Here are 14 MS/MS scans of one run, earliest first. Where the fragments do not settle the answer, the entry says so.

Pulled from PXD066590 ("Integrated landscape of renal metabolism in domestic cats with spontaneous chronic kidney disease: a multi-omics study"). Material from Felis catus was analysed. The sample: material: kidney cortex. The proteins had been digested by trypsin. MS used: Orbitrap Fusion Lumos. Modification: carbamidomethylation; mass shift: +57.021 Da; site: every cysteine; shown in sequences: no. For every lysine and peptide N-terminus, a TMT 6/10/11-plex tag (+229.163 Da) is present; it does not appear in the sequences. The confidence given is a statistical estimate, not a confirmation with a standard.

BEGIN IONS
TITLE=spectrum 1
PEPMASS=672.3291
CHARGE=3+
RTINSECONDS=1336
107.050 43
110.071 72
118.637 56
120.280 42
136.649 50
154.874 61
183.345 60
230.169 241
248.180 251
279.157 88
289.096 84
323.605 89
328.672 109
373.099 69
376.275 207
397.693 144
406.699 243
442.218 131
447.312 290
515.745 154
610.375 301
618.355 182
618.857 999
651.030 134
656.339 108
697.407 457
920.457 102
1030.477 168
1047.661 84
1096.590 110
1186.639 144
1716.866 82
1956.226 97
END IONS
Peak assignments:
- y1 +K, 376.275
- y2 +A, 447.312
- y3 +Y, 610.375
- y4 +S, 697.407
- b4, 656.339
- b4 2+, 328.672
- b8, 1030.477
- b8 2+, 515.745
- b6-H2O 2+, 406.699
- b7-H2O 2+, 442.218
- internal CQ, 289.096
- imm. H, 110.071
- whole tag, 230.169
Peptide candidates:
#1 HM(ox)AASSAECQSYAK	0.90
Elemental formula: C78[13C]8H137N21[15N]2O28S2; Precursor mass error: +0.0 ppm; Cleavages seen: 6 of 13; Residues the ladder does not order: H1-A4, S5-E8, C9-Q10

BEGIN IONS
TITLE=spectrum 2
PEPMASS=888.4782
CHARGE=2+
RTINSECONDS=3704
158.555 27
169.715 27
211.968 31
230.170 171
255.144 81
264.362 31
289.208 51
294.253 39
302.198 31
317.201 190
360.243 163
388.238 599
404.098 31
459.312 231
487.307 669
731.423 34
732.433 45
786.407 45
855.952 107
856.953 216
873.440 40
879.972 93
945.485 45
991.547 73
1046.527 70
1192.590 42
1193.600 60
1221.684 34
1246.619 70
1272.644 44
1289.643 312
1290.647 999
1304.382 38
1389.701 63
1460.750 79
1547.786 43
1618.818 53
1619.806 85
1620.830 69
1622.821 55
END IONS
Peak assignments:
- y8, 786.407
- y9 +S, 873.440
- y12 +FTA, 1192.590
- y13 +P, 1289.643
- b1 +S, 317.201
- b2 +A, 388.238
- b3 +V, 487.307
- b5 +PF, 731.423
- y2-NH3, 255.144
- a1, 289.208
- a2, 360.243
- a3, 459.312
- whole tag, 230.170
- y12 13C, 1193.600
Peptide candidates:
#1 SAVPFTASPATSSAPR	0.90
Elemental formula: C75[13C]4H127N20[15N]O25; Precursor mass error: +0.1 ppm; Cleavages seen: 7 of 15; Taxon: Felis catus; Residues the ladder does not order: T6-A7, P9-R16

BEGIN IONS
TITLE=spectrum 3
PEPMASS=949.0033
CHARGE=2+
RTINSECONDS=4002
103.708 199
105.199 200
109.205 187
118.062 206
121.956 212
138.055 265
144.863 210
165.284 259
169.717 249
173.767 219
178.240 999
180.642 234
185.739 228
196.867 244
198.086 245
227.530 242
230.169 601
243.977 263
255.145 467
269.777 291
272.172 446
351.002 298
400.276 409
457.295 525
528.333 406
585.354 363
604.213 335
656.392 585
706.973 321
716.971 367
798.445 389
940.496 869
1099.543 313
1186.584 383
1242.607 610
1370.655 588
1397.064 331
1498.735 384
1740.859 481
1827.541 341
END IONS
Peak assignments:
- y2 +PR, 272.172
- y8, 798.445
- b2 +GL, 400.276
- b3 +G, 457.295
- b4 +A, 528.333
- b5 +G, 585.354
- b6 +A, 656.392
- b11, 1099.543
- b12 +S, 1186.584
- y2-NH3, 255.145
- p-NH3 2+, 940.496
- whole tag, 230.169
Peptide candidates:
#1 GLGAGAGAGEESPAASLPR	0.90
Elemental formula: C77[13C]4H134N23[15N]O28; Precursor mass error: +0.9 ppm; Cleavages seen: 8 of 18; Taxon: Felis catus; Residues the ladder does not order: G1-L2, G7-E11, P13-L17, P18-R19

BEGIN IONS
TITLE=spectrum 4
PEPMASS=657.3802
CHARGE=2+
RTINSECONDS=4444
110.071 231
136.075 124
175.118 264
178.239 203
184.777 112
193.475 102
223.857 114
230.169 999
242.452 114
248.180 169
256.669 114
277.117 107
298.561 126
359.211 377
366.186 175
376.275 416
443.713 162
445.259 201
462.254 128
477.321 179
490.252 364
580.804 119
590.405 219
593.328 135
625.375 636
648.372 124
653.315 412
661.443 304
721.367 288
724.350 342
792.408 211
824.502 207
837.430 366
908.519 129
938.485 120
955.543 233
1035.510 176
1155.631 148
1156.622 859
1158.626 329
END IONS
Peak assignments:
- y1 +K, 376.275
- y2 +T, 477.321
- y3 +L, 590.405
- y4 +A, 661.443
- y5 +Y, 824.502
- y6 +M, 955.543
- b1 +E, 359.211
- b2 +M, 490.252
- b3 +Y, 653.315
- b4 +A, 724.350
- b5 +L, 837.430
- b6 +T, 938.485
- a2, 462.254
- p-H2O 2+, 648.372
- imm. Y, 136.075
- whole tag, 230.169
Peptide candidates:
#1 EMYALTK	0.99
Elemental formula: C54[13C]8H102N10[15N]2O16S; Precursor mass error: -0.6 ppm; Cleavages seen: 6 of 6; Taxon: Felis catus; Residues the ladder does not order: none

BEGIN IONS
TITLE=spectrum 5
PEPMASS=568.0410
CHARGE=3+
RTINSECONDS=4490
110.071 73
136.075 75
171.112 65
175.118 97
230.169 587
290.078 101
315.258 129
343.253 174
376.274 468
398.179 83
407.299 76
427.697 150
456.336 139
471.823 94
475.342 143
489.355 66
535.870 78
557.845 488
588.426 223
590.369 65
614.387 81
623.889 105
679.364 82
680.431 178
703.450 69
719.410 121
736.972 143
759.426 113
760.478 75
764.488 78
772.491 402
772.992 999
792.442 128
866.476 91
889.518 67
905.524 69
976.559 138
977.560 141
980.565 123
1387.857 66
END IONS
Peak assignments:
- y1 +K, 376.274
- y2 +V, 475.342
- y3 +I, 588.426
- y4 +D, 703.450
- y5 +G, 760.478
- y6 +E, 889.518
- y7 2+ +K, 623.889
- y8 2+ +I, 680.431
- b1 +L, 343.253
- b2 +I, 456.336
- b3 2+ +K, 407.299
- b4 2+ +E, 471.823
- b6 2+ +GD, 557.845
- b7 2+ +I, 614.387
- a1, 315.258
- whole tag, 230.169
Peptide candidates:
#1 LIKEGDIVK	0.70
#2 ILKEGDLVK	0.30

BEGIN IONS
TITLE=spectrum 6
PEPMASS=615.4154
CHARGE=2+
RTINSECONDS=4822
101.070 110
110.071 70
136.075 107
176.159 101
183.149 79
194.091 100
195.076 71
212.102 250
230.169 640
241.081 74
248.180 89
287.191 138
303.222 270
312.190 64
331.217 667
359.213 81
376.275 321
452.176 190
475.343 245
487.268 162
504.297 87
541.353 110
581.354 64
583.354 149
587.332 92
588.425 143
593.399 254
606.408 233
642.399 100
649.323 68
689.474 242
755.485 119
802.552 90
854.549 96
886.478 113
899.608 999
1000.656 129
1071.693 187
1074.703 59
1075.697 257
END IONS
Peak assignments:
- y1 +K, 376.275
- y2 +V, 475.343
- y3 +I, 588.425
- y4 +T, 689.474
- y5 +I, 802.552
- y6 +P, 899.608
- b1 +T, 331.217
- b3 +PI, 541.353
- b4 +T, 642.399
- b5 +I, 755.485
- b6 +V, 854.549
- a1, 303.222
- p-H2O 2+, 606.408
- internal PIT, 312.190
- whole tag, 230.169
Peptide candidates:
#1 TPITIVK	0.99
Elemental formula: C52[13C]8H106N10[15N]2O14; Precursor mass error: +0.2 ppm; Cleavages seen: 6 of 6; Taxon: Felis catus; Residues the ladder does not order: none

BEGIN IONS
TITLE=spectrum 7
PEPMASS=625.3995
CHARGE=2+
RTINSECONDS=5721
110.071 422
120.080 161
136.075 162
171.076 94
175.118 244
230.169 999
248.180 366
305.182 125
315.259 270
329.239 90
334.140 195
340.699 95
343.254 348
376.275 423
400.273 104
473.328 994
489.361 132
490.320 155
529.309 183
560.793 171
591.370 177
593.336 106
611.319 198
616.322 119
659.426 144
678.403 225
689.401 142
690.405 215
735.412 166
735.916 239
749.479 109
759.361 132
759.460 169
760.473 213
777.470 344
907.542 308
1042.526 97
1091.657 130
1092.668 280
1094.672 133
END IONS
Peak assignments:
- y1 +K, 376.275
- y2 +P, 473.328
- y4 +SV, 659.426
- y5 +T, 760.473
- y6 +F, 907.542
- b1 +I, 343.254
- b2 +F, 490.320
- b3 +T, 591.370
- b4 +S, 678.403
- b5 +V, 777.470
- b5-H2O, 759.460
- a1, 315.259
- a5, 749.479
- imm. F, 120.080
- whole tag, 230.169
Peptide candidates:
#1 IFTSVPK	0.99
Elemental formula: C54[13C]8H102N10[15N]2O14; Precursor mass error: -0.2 ppm; Cleavages seen: 6 of 6; Taxon: Felis catus; Residues the ladder does not order: none

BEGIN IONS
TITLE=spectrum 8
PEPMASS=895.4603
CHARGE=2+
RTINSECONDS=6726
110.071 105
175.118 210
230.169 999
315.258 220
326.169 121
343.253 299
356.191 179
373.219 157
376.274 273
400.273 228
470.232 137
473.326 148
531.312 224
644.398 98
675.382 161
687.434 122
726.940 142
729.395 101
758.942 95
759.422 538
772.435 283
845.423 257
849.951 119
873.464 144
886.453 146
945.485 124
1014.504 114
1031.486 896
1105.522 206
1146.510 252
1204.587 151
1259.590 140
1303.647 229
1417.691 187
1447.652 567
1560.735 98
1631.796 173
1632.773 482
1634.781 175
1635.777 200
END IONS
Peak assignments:
- y1 +R, 175.118
- y3 +PT, 373.219
- y7, 845.423
- y9 +GE, 1031.486
- y10 +D, 1146.510
- y11 +I, 1259.590
- y13 +GM, 1447.652
- b1 +I, 343.253
- b2 +G, 400.273
- b3 +M, 531.312
- b4 +I, 644.398
- b5 +D, 759.422
- b7 +GE, 945.485
- b8 +C, 1105.522
- b9 +V, 1204.587
- b10 +V, 1303.647
- b11 +N, 1417.691
- y3-NH3, 356.191
- y4-NH3, 470.232
- a1, 315.258
- p-H2O 2+, 886.453
- whole tag, 230.169
Peptide candidates:
#1 IGMIDGECVVNPTR	0.99
Elemental formula: C72[13C]4H129N20[15N]O24S2; Precursor mass error: -0.3 ppm; Cleavages seen: 11 of 13; Taxon: Felis catus; Residues the ladder does not order: G6-E7, P12-T13

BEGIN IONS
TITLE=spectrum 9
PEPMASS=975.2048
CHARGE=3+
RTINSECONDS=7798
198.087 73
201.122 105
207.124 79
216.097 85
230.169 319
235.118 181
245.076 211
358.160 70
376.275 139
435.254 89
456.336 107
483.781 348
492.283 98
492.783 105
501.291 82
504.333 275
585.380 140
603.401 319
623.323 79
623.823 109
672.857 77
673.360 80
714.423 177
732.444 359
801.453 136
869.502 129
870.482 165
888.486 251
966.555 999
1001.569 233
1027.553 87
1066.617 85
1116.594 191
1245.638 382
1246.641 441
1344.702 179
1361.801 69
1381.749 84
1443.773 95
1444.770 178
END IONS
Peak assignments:
- y1 +K, 376.275
- y2 +Q, 504.333
- y3 +V, 603.401
- y4 +E, 732.444
- y5 +H, 869.502
- y5 2+, 435.254
- y6 +P, 966.555
- y6 2+, 483.781
- y10, 1381.749
- b2 +LI, 456.336
- b3 +E, 585.380
- b4 +E, 714.423
- b5 +S, 801.453
- b6 +S, 888.486
- b7 +I, 1001.569
- b8 +D, 1116.594
- b9 +E, 1245.638
- b10 +V, 1344.702
- b11 +V, 1443.773
- b6-H2O, 870.482
- internal TN-H2O, 198.087
- internal SI, 201.122
- internal PH-CO, 207.124
- internal TN, 216.097
- internal PH, 235.118
- internal DE, 245.076
- internal IDE, 358.160
- whole tag, 230.169
- b9 13C, 1246.641
Peptide candidates:
#1 LIEESSIDEVVVTNTVPHEVQK	0.99
Elemental formula: C123[13C]8H217N29[15N]2O43; Precursor mass error: -1.0 ppm; Cleavages seen: 17 of 21; Taxon: Felis catus; Residues the ladder does not order: L1-I2, T13-V16

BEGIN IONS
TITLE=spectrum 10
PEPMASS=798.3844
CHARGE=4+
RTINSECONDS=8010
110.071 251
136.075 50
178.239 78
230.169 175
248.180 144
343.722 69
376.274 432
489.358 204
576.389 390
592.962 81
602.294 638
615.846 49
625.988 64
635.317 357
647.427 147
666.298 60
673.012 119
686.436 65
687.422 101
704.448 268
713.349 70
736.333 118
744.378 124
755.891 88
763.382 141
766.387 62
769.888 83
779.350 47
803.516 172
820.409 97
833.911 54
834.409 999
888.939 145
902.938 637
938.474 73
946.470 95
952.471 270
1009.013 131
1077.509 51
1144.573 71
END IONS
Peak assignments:
- y1 +K, 376.274
- y2 +I, 489.358
- y3 +S, 576.389
- y4 +A, 647.427
- y11 2+, 615.846
- b4, 736.333
- b6 +PL, 946.470
- b7 +M, 1077.509
- imm. Y, 136.075
- whole tag, 230.169
Peptide candidates:
#1 M(ox)TEEPLMCAYCVTEPGAGSDVASIK	0.90
Elemental formula: C129[13C]8H222N30[15N]2O46S4; Precursor mass error: -0.7 ppm; Cleavages seen: 8 of 24; Taxon: Felis catus; Residues the ladder does not order: M1-E4, P5-L6, C8-E14, P15-V21

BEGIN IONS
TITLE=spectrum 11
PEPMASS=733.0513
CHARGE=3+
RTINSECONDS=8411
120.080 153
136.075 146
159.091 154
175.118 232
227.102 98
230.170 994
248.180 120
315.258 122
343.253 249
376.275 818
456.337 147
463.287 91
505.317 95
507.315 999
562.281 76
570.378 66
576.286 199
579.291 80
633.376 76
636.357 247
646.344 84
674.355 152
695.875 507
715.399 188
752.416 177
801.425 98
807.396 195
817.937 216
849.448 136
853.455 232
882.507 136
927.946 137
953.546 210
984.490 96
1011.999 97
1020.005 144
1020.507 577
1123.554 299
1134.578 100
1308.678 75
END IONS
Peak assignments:
- y1 +R, 175.118
- y6, 807.396
- y13 2+, 927.946
- b1 +L, 343.253
- b8 2+, 695.875
- b9 2+ +L, 752.416
- b10 2+ +M, 817.937
- b11 2+ +A, 853.455
- a1, 315.258
- imm. W, 159.091
- whole tag, 230.170
Peptide candidates:
#1 LSEKETEDLMAWMR	0.90
Elemental formula: C90[13C]8H159N21[15N]2O29S2; Precursor mass error: -0.2 ppm; Cleavages seen: 6 of 13; Taxon: Felis catus; Residues the ladder does not order: S2-D8, W12-M13

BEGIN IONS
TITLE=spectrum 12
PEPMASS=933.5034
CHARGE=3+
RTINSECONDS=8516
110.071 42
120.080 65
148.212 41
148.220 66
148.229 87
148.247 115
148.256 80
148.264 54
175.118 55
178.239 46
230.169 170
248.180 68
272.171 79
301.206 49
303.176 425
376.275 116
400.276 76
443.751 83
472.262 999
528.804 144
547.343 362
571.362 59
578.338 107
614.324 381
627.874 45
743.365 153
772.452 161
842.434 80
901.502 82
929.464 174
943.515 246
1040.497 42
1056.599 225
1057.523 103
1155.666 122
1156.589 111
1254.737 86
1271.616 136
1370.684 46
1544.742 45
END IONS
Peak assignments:
- y1 +R, 175.118
- y2 +Q, 303.176
- y5 +PVD, 614.324
- y6 +E, 743.365
- y7 +V, 842.434
- y8 +S, 929.464
- y9 +Q, 1057.523
- y10 +V, 1156.589
- y11 +D, 1271.616
- y12 +V, 1370.684
- y14 +SS, 1544.742
- b1 +A, 301.206
- b2 +V, 400.276
- b3 +F, 547.343
- b5 +PQ, 772.452
- b7 +NG, 943.515
- b8 +L, 1056.599
- b9 +V, 1155.666
- b10 +V, 1254.737
- y9-NH3, 1040.497
- imm. F, 120.080
- whole tag, 230.169
Peptide candidates:
#1 AVFPQNGLVVSSVDVQSVEPVDQR	0.99
Elemental formula: C120[13C]4H201N32[15N]O40; Precursor mass error: +2.5 ppm; Cleavages seen: 18 of 23; Residues the ladder does not order: P4-Q5, N6-G7, P20-D22

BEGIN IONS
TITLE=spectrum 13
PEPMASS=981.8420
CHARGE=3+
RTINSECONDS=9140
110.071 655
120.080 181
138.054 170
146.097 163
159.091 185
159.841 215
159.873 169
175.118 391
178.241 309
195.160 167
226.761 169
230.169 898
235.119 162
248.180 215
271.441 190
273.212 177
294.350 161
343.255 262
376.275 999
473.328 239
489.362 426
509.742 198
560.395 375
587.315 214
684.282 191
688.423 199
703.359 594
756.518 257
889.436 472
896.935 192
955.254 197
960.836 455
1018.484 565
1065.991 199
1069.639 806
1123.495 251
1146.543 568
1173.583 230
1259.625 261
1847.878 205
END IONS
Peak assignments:
- y1 +K, 376.275
- y2 +L, 489.362
- y3 +A, 560.395
- b4, 703.359
- b5 +W, 889.436
- b6 +E, 1018.484
- b7 +Q, 1146.543
- b8 +I, 1259.625
- y5-CH4SO, 756.518
- y8-CH4SO, 1069.639
- b12-H2O 2+, 896.935
- a1, 273.212
- internal HP, 235.119
- imm. H, 110.071
- imm. W, 159.091
- whole tag, 230.169
Peptide candidates:
#1 ACELWEQILWDHPTDM(ox)LALK	0.90
Elemental formula: C128[13C]8H209N29[15N]2O37S2; Precursor mass error: -1.2 ppm; Cleavages seen: 8 of 19; Taxon: Felis catus; Residues the ladder does not order: A1-L4, L9-L17

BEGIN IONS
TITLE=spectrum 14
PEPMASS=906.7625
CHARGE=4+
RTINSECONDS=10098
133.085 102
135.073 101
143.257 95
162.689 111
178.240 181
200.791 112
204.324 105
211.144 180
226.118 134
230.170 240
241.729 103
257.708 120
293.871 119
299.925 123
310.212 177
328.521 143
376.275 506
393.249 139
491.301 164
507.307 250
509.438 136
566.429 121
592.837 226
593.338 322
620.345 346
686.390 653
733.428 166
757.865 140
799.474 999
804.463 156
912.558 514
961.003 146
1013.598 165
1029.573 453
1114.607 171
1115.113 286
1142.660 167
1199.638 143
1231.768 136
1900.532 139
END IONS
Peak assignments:
- y1 +K, 376.275
- y2 +D, 491.301
- y3 +E, 620.345
- y4 +L, 733.428
- y5 +A, 804.463
- y7 +PQ, 1029.573
- y8 +L, 1142.660
- y17 2+, 1114.607
- b4, 686.390
- b5 +L, 799.474
- b6 +L, 912.558
- b7 +T, 1013.598
- internal IP, 211.144
- internal PQ, 226.118
- internal VIP, 310.212
- whole tag, 230.170
- y17 2+ 13C, 1115.113
Peptide candidates:
#1 IIDDLLTNGVIPIVTLYHFDLPQALEDK	0.90
Elemental formula: C163[13C]8H273N35[15N]2O48; Precursor mass error: -1.6 ppm; Cleavages seen: 12 of 27; Taxon: Felis catus; Residues the ladder does not order: I1-D4, N8-I11, P12-D20, P22-Q23